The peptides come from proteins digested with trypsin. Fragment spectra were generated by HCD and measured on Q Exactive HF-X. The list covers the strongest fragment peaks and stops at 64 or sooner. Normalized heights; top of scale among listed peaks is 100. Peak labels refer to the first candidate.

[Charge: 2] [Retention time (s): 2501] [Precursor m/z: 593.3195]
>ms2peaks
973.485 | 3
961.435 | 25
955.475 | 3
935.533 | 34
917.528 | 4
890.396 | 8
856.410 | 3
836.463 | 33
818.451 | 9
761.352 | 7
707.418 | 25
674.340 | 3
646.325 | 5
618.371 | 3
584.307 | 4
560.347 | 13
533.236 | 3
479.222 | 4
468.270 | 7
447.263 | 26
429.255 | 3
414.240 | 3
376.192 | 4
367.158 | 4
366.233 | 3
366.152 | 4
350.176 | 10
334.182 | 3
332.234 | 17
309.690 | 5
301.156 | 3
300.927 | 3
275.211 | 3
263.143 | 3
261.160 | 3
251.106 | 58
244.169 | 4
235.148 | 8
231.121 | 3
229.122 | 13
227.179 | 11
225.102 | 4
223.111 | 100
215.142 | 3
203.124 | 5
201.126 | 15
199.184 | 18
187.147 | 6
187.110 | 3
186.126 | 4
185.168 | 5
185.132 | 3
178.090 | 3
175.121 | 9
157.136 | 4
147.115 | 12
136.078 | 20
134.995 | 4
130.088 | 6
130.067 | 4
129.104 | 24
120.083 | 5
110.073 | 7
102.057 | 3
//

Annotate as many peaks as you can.
* 223.111 = a2
* 251.106 = b2
* 935.533 = y8
* 836.463 = y7
* 447.263 = y4
* 707.418 = y6
* 129.104 = y1-H2O
* 136.078 = imm. Y
* 332.234 = y3
* 201.126 = VE-CO internal
* 229.122 = VE internal
* 560.347 = y5
* 147.115 = y1
* 350.176 = b3
* 818.451 = y7-H2O
* 235.148 = YV-CO internal
* 468.270 = y8 2+
* 130.088 = y1-NH3
* 120.083 = imm. F
* 917.528 = y8-H2O
* 186.126 = GK internal
* 376.192 = VEF internal
* 479.222 = b4
* 263.143 = YV internal
* 429.255 = y4-H2O
* 301.156 = N(deam)GK internal
* 414.240 = LN(deam)GK internal
* 102.057 = imm. E
* 275.211 = y2

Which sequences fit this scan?
SYVEFLN(deam)GKK (99%)

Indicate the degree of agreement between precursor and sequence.
The mass error is +14.1 ppm, as the calculated m/z is 593.3111.

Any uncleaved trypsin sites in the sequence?
missed=1; after K9.